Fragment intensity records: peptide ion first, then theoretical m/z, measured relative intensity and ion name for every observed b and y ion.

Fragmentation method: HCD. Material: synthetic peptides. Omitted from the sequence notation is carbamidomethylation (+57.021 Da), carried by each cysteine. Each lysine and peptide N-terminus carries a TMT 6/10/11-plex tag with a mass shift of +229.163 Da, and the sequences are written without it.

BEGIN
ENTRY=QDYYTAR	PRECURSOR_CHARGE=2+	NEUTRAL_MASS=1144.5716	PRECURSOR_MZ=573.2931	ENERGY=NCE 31
| mass/charge | Rel. Int. | label |
| ----- | ----- | ----- |
| 175.119 | 58 | y1 |
| 246.156 | 5 | y2 |
| 347.204 | 3 | y3 |
| 358.229 | 19 | b1 |
| 473.256 | 90 | b2 |
| 510.267 | 4 | y4 |
| 636.319 | 30 | b3 |
| 673.330 | 100 | y5 |
| 788.357 | 20 | y6 |
| 799.382 | 42 | b4 |
| 900.430 | 30 | b5 |
| 971.467 | 29 | b6 |
END

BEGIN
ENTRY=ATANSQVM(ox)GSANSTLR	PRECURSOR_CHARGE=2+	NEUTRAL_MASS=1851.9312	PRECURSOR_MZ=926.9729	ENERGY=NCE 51
| mass/charge | Rel. Int. | label |
| ----- | ----- | ----- |
| 175.119 | 94 | y1 |
| 288.203 | 38 | y2 |
| 301.207 | 100 | b1 |
| 389.251 | 22 | y3 |
| 402.255 | 73 | b2 |
| 473.292 | 49 | b3 |
| 476.283 | 9 | y4 |
| 587.335 | 60 | b4 |
| 590.326 | 4 | y5 |
| 661.363 | 22 | y6 |
| 674.367 | 35 | b5 |
| 748.395 | 4 | y7 |
| 802.426 | 34 | b6 |
| 805.416 | 12 | y8 |
| 901.494 | 3 | b7 |
END

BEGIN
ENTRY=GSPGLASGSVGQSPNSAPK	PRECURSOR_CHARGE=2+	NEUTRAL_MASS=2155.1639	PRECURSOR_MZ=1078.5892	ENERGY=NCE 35
| mass/charge | Rel. Int. | label |
| ----- | ----- | ----- |
| 287.192 | 7 | b1 |
| 374.224 | 22 | b2 |
| 376.276 | 11 | y1 |
| 473.328 | 100 | y2 |
| 528.298 | 8 | b4 |
| 544.366 | 12 | y3 |
| 631.398 | 8 | y4 |
| 641.382 | 18 | b5 |
| 712.419 | 18 | b6 |
| 745.441 | 2 | y5 |
| 799.451 | 8 | b7 |
| 842.493 | 30 | y6 |
| 856.473 | 6 | b8 |
| 891.981 | 2 | y17^2 |
| 929.525 | 14 | y7 |
| 943.505 | 16 | b9 |
| 1042.573 | 14 | b10 |
| 1057.584 | 2 | y8 |
| 1099.594 | 8 | b11 |
| 1114.605 | 14 | y9 |
| 1213.674 | 4 | y10 |
| 1227.653 | 18 | b12 |
| 1300.706 | 2 | y11 |
| 1314.685 | 16 | b13 |
| 1357.727 | 5 | y12 |
| 1444.759 | 5 | y13 |
| 1515.797 | 4 | y14 |
| 1525.781 | 5 | b15 |
| 1612.813 | 4 | b16 |
| 1683.850 | 10 | b17 |
| 1782.955 | 4 | y17 |
END

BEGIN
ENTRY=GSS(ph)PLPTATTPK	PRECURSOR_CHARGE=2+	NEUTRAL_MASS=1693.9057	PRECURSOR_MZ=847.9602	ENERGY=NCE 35
| mass/charge | Rel. Int. | label |
| ----- | ----- | ----- |
| 287.192 | 13 | b1 |
| 374.224 | 11 | b2 |
| 376.276 | 23 | y1 |
| 472.784 | 3 | y7^2 |
| 473.328 | 100 | y2 |
| 529.326 | 28 | y8^2 |
| 541.222 | 5 | b3 |
| 574.376 | 13 | y3 |
| 675.424 | 12 | y4 |
| 746.461 | 9 | y5 |
| 751.359 | 10 | b5 |
| 944.561 | 34 | y7 |
| 1154.698 | 17 | y9 |
END

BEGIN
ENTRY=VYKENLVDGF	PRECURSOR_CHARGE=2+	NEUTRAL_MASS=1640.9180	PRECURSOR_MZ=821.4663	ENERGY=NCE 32
| mass/charge | Rel. Int. | label |
| ----- | ----- | ----- |
| 223.108 | 1 | y2 |
| 329.239 | 7 | b1 |
| 492.302 | 3 | b2 |
| 546.826 | 26 | b5^2 |
| 603.368 | 40 | b6^2 |
| 652.903 | 34 | b7^2 |
| 710.416 | 100 | b8^2 |
| 738.927 | 13 | b9^2 |
| 849.560 | 1 | b3 |
| 978.602 | 2 | b4 |
| 1092.645 | 3 | b5 |
| 1150.631 | 3 | y8 |
| 1205.729 | 2 | b6 |
| 1313.694 | 6 | y9 |
END

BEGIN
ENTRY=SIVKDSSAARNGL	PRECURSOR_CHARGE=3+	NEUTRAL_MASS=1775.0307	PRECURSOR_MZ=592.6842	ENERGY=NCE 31
| mass/charge | Rel. Int. | label |
| ----- | ----- | ----- |
| 501.323 | 100 | b5^2 |
| 623.874 | 25 | b8^2 |
| 775.406 | 50 | y8 |
END

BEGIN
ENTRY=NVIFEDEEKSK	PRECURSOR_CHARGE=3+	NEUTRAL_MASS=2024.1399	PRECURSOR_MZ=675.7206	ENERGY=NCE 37
| mass/charge | Rel. Int. | label |
| ----- | ----- | ----- |
| 344.213 | 90 | b1 |
| 376.276 | 26 | y1 |
| 410.786 | 31 | y3^2 |
| 443.282 | 100 | b2 |
| 463.308 | 33 | y2 |
| 475.308 | 24 | y4^2 |
| 539.829 | 93 | y5^2 |
| 556.366 | 67 | b3 |
| 597.343 | 24 | y6^2 |
| 661.864 | 17 | y7^2 |
| 703.434 | 26 | b4 |
| 735.398 | 48 | y8^2 |
| 781.927 | 10 | b9^2 |
| 791.940 | 40 | y9^2 |
| 820.566 | 7 | y3 |
| 825.443 | 7 | b10^2 |
| 832.477 | 19 | b5 |
| 841.474 | 26 | y10^2 |
| 947.504 | 52 | b6 |
| 949.608 | 5 | y4 |
| 1076.546 | 12 | b7 |
| 1078.651 | 7 | y5 |
| 1193.678 | 19 | y6 |
| 1205.589 | 14 | b8 |
| 1322.720 | 10 | y7 |
| 1469.789 | 17 | y8 |
| 1582.873 | 7 | y9 |
END

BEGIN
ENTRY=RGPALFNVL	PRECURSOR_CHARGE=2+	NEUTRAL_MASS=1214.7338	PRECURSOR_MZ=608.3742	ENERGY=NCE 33
| mass/charge | Rel. Int. | label |
| ----- | ----- | ----- |
| 132.102 | 2 | y1 |
| 231.170 | 6 | y2 |
| 306.195 | 1 | b4^2 |
| 362.737 | 5 | b5^2 |
| 386.271 | 3 | b1 |
| 436.271 | 10 | b6^2 |
| 443.293 | 1 | b2 |
| 493.293 | 100 | b7^2 |
| 542.827 | 52 | b8^2 |
| 611.383 | 2 | b4 |
| 724.467 | 3 | b5 |
| 871.535 | 3 | b6 |
| 985.578 | 8 | b7 |
END

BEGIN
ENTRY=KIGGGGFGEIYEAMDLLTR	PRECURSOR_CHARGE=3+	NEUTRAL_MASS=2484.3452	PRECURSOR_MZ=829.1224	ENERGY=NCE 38
| mass/charge | Rel. Int. | label |
| ----- | ----- | ----- |
| 175.119 | 13 | y1 |
| 276.167 | 5 | y2 |
| 294.218 | 7 | b1^2 |
| 350.760 | 4 | b2^2 |
| 379.270 | 3 | b3^2 |
| 389.251 | 4 | y3 |
| 407.781 | 3 | b4^2 |
| 436.292 | 5 | b5^2 |
| 464.803 | 13 | b6^2 |
| 502.335 | 36 | y4 |
| 538.337 | 15 | b7^2 |
| 566.848 | 22 | b8^2 |
| 587.428 | 6 | b1 |
| 617.362 | 39 | y5 |
| 631.369 | 100 | b9^2 |
| 687.911 | 38 | b10^2 |
| 700.512 | 3 | b2 |
| 748.402 | 8 | y6 |
| 757.534 | 1 | b3 |
| 769.443 | 13 | b11^2 |
| 819.439 | 21 | y7 |
| 833.964 | 16 | b12^2 |
| 869.482 | 6 | b13^2 |
| 871.577 | 1 | b5 |
| 928.598 | 3 | b6 |
| 935.003 | 1 | b14^2 |
| 948.482 | 14 | y8 |
| 992.516 | 8 | b15^2 |
| 1075.666 | 2 | b7 |
| 1105.600 | 1 | b17^2 |
| 1111.545 | 22 | y9 |
| 1132.688 | 2 | b8 |
| 1156.124 | 1 | b18^2 |
| 1224.629 | 5 | y10 |
| 1261.730 | 7 | b9 |
| 1353.672 | 1 | y11 |
| 1374.815 | 1 | b10 |
| 1410.693 | 3 | y12 |
END

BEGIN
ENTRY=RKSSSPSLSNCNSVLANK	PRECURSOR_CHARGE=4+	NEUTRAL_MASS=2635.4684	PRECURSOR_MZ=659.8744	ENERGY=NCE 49
| mass/charge | Rel. Int. | label |
| ----- | ----- | ----- |
| 376.276 | 100 | y1 |
| 386.271 | 22 | b1 |
| 396.908 | 13 | b7^3 |
| 459.300 | 6 | b4^2 |
| 463.614 | 7 | b9^3 |
| 490.319 | 84 | y2 |
| 501.628 | 8 | b10^3 |
| 502.816 | 15 | b5^2 |
| 551.343 | 13 | b6^2 |
| 561.356 | 89 | y3 |
| 594.859 | 64 | b7^2 |
| 651.401 | 21 | b8^2 |
| 674.440 | 55 | y4 |
| 694.917 | 15 | b9^2 |
| 751.938 | 36 | b10^2 |
| 888.975 | 10 | b12^2 |
| 1188.710 | 10 | b7 |
END

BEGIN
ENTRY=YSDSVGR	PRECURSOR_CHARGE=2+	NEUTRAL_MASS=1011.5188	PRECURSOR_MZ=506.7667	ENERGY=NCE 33
| mass/charge | Rel. Int. | label |
| ----- | ----- | ----- |
| 175.119 | 35 | y1 |
| 232.140 | 3 | y2 |
| 331.209 | 2 | y3 |
| 393.234 | 7 | b1 |
| 418.241 | 100 | y4 |
| 480.266 | 5 | b2 |
| 533.268 | 3 | y5 |
| 595.292 | 90 | b3 |
| 620.300 | 16 | y6 |
| 682.325 | 28 | b4 |
| 781.393 | 22 | b5 |
| 838.414 | 22 | b6 |
END

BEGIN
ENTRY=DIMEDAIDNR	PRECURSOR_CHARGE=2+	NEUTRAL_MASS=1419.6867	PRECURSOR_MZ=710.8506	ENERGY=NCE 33
| mass/charge | Rel. Int. | label |
| ----- | ----- | ----- |
| 175.119 | 15 | y1 |
| 289.162 | 100 | y2 |
| 345.197 | 25 | b1 |
| 404.189 | 3 | y3 |
| 458.281 | 11 | b2 |
| 588.310 | 40 | y5 |
| 589.322 | 11 | b3 |
| 703.337 | 8 | y6 |
| 718.364 | 13 | b4 |
| 832.380 | 7 | y7 |
| 833.391 | 49 | b5 |
| 904.428 | 25 | b6 |
| 963.420 | 12 | y8 |
| 1017.512 | 10 | b7 |
| 1076.504 | 17 | y9 |
| 1132.539 | 54 | b8 |
| 1246.582 | 5 | b9 |
END

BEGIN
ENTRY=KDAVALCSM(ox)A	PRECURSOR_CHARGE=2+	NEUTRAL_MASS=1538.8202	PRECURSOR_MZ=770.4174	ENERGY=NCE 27
| mass/charge | Rel. Int. | label |
| ----- | ----- | ----- |
| 237.090 | 30 | y2 |
| 324.122 | 36 | y3 |
| 472.302 | 52 | b5^2 |
| 484.153 | 29 | y4 |
| 528.845 | 63 | b6^2 |
| 587.428 | 10 | b1 |
| 597.237 | 10 | y5 |
| 608.860 | 72 | b7^2 |
| 652.376 | 81 | b8^2 |
| 668.274 | 7 | y6 |
| 702.455 | 32 | b2 |
| 725.894 | 100 | b9^2 |
| 767.343 | 2 | y7 |
| 773.492 | 11 | b3 |
| 838.380 | 5 | y8 |
| 872.561 | 29 | b4 |
| 943.598 | 32 | b5 |
| 1056.682 | 33 | b6 |
| 1216.712 | 11 | b7 |
| 1303.744 | 5 | b8 |
END